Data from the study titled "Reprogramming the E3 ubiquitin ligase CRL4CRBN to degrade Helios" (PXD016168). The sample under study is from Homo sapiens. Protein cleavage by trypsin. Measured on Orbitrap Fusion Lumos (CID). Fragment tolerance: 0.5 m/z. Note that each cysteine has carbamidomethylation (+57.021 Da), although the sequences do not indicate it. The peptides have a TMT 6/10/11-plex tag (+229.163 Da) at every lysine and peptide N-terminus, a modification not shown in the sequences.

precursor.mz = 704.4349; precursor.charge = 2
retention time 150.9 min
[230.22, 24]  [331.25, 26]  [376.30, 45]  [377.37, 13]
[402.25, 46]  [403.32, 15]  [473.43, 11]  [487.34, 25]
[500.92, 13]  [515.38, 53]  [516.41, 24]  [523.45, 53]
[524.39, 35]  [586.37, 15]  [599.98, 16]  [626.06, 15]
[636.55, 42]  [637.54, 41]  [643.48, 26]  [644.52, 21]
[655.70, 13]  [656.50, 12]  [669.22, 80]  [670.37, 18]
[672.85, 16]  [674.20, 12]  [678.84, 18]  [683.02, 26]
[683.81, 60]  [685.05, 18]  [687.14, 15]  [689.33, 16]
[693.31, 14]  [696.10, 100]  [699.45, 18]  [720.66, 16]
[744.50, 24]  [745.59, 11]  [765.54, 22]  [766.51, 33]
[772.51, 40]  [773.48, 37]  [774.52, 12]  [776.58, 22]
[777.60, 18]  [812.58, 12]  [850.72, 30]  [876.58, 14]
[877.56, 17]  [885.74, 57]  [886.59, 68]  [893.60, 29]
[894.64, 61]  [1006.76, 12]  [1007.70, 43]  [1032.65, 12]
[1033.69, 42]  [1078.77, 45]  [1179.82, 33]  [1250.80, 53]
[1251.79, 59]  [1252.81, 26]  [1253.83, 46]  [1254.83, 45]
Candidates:
* TAIQELFK	99%
Molecular formula: C60[13C]8H112N12[15N]2O17
Matched intensity: 27%
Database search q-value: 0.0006
Measured neutral mass: 1406.855 Da
Order not fixed by the main ion series: none
Marked peaks:
ion	m/z
y1	376.30
y2	523.45
y3	636.55
y4	765.54
y5	893.60
y6	1006.76
b1	331.25
b2	402.25
b3	515.38
b4	643.48
b5	772.51
b7	1032.65
y5-NH3	876.58
a3	487.34
a5	744.50
y1 13C	377.37
b2 13C	403.32
b3 13C	516.41